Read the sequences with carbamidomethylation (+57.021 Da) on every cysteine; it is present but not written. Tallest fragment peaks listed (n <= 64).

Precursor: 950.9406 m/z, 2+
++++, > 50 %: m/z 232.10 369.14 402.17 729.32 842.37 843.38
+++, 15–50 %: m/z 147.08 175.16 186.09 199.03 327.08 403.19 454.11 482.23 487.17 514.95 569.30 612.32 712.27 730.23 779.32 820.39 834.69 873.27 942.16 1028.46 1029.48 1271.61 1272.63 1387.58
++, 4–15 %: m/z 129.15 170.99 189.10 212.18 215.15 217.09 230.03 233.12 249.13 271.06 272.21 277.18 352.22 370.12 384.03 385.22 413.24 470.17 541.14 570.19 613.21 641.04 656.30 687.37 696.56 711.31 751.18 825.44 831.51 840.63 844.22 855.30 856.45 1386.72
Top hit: DTQGLDGWWLCSLHGR (0.99)
Modifications: only the fixed ones
Theoretical neutral mass: 1899.8686 Da
Error: -1.0 ppm
Bond coverage: 14 of 15
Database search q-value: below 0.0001
Measured neutral mass: 1899.867 Da
Order not shown by the fragments: D1-T2
Ion assignments:
* 175.16 = y1
* 232.10 = y2
* 369.14 = y3
* 482.23 = y4
* 569.30 = y5
* 729.32 = y6
* 842.37 = y7
* 1028.46 = y8
* 514.95 = y8(2+)
* 1271.61 = y10
* 1386.72 = y11
* 779.32 = y13(2+)
* 217.09 = b2
* 402.17 = b4
* 687.37 = b7
* 873.27 = b8
* 215.15 = y2-NH3
* 352.22 = y3-NH3
* 711.31 = y6-H2O
* 712.27 = y6-NH3
* 825.44 = y7-NH3
* 199.03 = b2-H2O
* 327.08 = b3-H2O
* 384.03 = b4-H2O
* 612.32 = b6-H2O
* 855.30 = b8-H2O
* 189.10 = a2
* 487.17 = a5
* 942.16 = prec-H2O(2+)
* 370.12 = y3 13C
* 403.19 = b4 13C
* 570.19 = y5 13C
* 730.23 = y6 13C
* 1029.48 = y8 13C
* 1272.63 = y10 13C

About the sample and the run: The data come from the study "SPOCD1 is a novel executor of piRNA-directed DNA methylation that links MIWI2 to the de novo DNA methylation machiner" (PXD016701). The analysed material came from Mus musculus. Recorded for this sample: material: foetal testis; time: embryonic day 16.5; genotype: wild type; treatment: benzonase; extract: anti-HA immunoprecipitation. The protease here was trypsin. The measurements used Orbitrap Fusion Lumos as the mass spectrometer and HCD for fragmentation. Fragment tolerance: 0.5 m/z.